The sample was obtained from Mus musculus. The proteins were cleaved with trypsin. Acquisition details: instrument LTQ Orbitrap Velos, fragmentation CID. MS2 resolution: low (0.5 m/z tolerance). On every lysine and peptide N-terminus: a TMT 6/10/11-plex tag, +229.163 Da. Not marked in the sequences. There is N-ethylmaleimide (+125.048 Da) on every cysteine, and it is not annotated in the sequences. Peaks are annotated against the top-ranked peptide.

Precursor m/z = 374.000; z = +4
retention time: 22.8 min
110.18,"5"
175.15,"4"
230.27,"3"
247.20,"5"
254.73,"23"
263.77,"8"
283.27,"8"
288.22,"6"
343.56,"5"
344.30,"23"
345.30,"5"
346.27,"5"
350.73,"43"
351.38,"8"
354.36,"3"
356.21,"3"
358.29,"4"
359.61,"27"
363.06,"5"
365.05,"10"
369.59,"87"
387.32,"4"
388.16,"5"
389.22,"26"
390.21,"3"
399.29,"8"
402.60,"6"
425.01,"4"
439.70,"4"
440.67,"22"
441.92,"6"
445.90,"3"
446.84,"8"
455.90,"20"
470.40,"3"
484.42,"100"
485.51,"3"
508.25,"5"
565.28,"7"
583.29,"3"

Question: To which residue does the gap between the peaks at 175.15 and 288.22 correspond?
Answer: Peak-to-peak difference 113.07; matches leucine or isoleucine (L/I), residue mass 113.08.

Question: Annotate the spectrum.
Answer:
- 175.15: y1 +R
- 288.22: y2 +L
- 389.22: y3 +T
- 263.77: y4^2 +H
- 583.29: y5 +G
- 350.73: b2^2 +IK
- 455.90: b4^2 +PL
- 484.42: b5^2 +G
- 440.67: b8^3 +HTL
- 254.73: y4-H2O^2
- 369.59: prec-H2O^4
- 110.18: immonium H
- 390.21: y3 M+1

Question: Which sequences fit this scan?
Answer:
* IKPLGHTLR: 0.99